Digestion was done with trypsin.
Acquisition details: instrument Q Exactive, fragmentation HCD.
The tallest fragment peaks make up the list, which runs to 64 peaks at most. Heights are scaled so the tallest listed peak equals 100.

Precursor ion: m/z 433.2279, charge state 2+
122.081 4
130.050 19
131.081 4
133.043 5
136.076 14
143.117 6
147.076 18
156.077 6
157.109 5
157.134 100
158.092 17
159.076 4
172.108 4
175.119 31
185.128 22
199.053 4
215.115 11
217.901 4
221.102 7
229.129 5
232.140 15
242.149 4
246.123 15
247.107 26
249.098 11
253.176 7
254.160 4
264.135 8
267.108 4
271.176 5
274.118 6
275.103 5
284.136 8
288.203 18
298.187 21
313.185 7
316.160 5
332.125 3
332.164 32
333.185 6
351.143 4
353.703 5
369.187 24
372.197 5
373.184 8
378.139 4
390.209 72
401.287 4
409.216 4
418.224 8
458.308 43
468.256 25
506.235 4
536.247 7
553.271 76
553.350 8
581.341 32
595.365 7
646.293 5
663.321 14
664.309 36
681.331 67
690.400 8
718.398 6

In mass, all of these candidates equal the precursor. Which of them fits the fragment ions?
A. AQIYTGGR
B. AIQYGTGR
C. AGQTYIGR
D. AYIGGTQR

Option B: AIQYGTGR. Ion types: b and y; matched: 5 for A, 8 for B, 2 for C and 1 for D.

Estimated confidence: 99%
Peaks accounted for: {"GT-CO internal": 131.081, "Imm-Y": 136.076, "y1-H2O": 157.109, "a2": 157.134, "y1-NH3": 158.092, "GT internal": 159.076, "y1": 175.119, "b2": 185.128, "y2-NH3": 215.115, "y2": 232.140, "IQ internal": 242.149, "b3": 313.185, "y3-NH3": 316.160, "y6-H2O 2+": 332.164, "y3": 333.185, "y4-H2O": 372.197, "y4-NH3": 373.184, "y4": 390.209, "y5-NH3": 536.247, "y5": 553.271, "y6-H2O": 663.321, "y6-NH3": 664.309, "y6": 681.331}